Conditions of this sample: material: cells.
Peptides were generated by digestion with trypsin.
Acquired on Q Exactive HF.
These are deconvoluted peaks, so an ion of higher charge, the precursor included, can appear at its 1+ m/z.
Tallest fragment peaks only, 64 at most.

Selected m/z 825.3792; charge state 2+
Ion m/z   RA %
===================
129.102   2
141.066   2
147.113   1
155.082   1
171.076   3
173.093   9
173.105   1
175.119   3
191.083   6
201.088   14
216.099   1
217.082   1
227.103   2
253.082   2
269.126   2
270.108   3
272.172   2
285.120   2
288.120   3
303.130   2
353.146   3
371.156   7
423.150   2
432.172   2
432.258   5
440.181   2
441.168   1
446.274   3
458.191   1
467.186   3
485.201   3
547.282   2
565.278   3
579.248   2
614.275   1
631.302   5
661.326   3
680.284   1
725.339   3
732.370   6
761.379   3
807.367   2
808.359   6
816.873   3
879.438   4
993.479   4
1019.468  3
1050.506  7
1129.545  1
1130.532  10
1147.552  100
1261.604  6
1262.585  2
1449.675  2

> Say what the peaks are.
y(1)-18 = 129.102, y(1) = 147.113, internal PG = 155.082, a(2) = 173.093, b(2) = 201.088, internal TN = 216.099, internal ES = 217.082, internal NPG = 269.126, b(3)-18 = 270.108, internal STN-18 = 285.120, b(3) = 288.120, internal STN = 303.130, b(4)-18 = 371.156, internal ESTN = 432.172, y(3) = 432.258, b(5)-18 = 485.201, y(4) = 547.282, y(10)-18^2 = 565.278, y(11)^2 = 631.302, y(5) = 661.326, y(13)^2 = 725.339, y(6) = 732.370, p-17^2 = 816.873, y(7) = 879.438, y(8) = 993.479, y(9) = 1050.506, y(10)-18 = 1129.545, y(10)-17 = 1130.532, y(10) = 1147.552, y(11) = 1261.604, y(13) = 1449.675

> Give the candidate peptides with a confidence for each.
1. AESTNPGNFANDREK (confidence 0.99)